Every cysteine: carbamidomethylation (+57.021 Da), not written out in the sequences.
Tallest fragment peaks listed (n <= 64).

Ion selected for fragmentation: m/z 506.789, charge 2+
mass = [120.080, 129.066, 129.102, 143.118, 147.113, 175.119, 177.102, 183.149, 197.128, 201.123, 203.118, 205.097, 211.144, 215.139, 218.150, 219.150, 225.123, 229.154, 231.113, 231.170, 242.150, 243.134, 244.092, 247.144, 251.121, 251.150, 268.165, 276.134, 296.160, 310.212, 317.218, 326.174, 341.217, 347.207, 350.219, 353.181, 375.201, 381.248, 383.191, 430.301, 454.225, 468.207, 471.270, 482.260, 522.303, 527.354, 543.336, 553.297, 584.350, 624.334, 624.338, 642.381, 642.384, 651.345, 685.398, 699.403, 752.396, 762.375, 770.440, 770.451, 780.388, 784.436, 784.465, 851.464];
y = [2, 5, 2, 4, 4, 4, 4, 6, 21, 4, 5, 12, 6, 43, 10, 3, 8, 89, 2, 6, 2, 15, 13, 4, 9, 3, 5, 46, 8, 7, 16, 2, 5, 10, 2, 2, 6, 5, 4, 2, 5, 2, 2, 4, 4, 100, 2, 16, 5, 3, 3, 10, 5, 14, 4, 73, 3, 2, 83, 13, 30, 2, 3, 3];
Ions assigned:
  527.35 y5
  770.44 y8
  699.40 y7
  215.14 a2
  317.22 y3
  243.13 b2
  244.09 internal AGD
  218.15 y2
  642.38 y6
  296.16 b3-H2O
  225.12 b2-H2O
  310.21 internal PIV
  183.15 internal PI-CO
  211.14 internal PI
  129.07 internal AG
  381.25 internal PIVA
  147.11 y1
  383.19 internal GDPI
  201.12 y2-NH3
  430.30 y4
  242.15 internal LAG
  129.10 y1-H2O
  468.21 b5-H2O
  353.18 b4-H2O
Interpretation: ELAGDPIVAK (99%)
Modified residues: none
Chemical formula: C45H77N11O15
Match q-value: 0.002
Observed mass: 1011.563 Da
Residues the ladder does not order: E1-L2

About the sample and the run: Material from Schaalia odontolytica was analysed. Sample conditions: material: cell wall; medium: brain heart infusion (BHI) broth; time: 24 h growth; extract: mutanolysin-released cell wall proteins. Proteins were subjected to digestion with trypsin. The mass spectrometer was Orbitrap Fusion.